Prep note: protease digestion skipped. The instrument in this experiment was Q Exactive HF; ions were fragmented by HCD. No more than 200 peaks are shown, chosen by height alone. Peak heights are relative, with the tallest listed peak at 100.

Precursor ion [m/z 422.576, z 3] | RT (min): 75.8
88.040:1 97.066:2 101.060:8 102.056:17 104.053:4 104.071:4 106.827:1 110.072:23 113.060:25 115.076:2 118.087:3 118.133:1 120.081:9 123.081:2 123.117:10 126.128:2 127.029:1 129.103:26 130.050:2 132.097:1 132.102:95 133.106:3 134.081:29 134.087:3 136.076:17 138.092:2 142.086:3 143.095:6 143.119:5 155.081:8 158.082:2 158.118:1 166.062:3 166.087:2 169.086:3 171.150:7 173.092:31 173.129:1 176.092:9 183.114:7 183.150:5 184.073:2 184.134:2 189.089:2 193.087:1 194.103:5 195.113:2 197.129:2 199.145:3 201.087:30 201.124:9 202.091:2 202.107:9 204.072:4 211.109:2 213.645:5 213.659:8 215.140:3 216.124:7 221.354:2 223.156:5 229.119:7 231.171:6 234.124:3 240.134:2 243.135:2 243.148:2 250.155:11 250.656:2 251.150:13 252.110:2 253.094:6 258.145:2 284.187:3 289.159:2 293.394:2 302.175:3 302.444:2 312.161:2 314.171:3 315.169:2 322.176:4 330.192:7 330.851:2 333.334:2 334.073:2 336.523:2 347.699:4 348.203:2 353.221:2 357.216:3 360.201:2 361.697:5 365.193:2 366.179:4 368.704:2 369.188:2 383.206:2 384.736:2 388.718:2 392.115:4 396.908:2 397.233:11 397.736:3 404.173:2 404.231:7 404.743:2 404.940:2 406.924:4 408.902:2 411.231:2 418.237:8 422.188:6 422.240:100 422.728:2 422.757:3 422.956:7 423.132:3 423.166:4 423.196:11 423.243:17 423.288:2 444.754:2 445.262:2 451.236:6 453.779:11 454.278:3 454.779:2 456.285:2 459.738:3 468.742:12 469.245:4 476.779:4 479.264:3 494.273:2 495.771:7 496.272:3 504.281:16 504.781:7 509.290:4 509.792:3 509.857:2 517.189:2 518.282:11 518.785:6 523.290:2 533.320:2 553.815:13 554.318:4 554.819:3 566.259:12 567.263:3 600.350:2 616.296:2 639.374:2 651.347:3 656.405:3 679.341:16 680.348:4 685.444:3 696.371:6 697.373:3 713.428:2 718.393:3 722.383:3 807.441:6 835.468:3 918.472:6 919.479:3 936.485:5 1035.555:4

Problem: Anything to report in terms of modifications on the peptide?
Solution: No, nothing to report.

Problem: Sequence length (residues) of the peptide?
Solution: 11 residues long.

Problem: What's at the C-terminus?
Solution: L/I, that is, leucine or isoleucine.

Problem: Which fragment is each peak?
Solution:
imm(D): 88.040
imm(E): 102.056
imm(H): 110.072
y1: 132.102
y1 M+1: 133.106
a2: 173.092
b2: 201.087
b2 M+1: 202.091
y2: 231.171
b3: 314.171
internal-DLK: 357.216
internal-LHD: 366.179
b4: 451.236
internal-KEVV: 456.285
b8-H2O 2+: 459.738
b8 2+: 468.742
b8 2+ M+1: 469.245
y8 2+: 476.779
internal-LHDL: 479.264
internal-HDLK: 494.273
b9 2+: 518.282
b9 2+ M+1: 518.785
y9 2+: 533.320
b5: 566.259
b5 M+1: 567.263
a6: 651.347
b6: 679.341
b6 M+1: 680.348
b7: 807.441
b8-H2O: 918.472
b8-H2O M+1: 919.479
b8: 936.485
b9: 1035.555

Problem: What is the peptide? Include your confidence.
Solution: AELHDLKEVVL
Estimated probability: 99%

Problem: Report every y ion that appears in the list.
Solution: y1, y2, y8 and y9.

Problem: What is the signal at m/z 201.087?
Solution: Ion b2 is the peak at m/z 201.087: the first 2 residues (AE), charge 1+.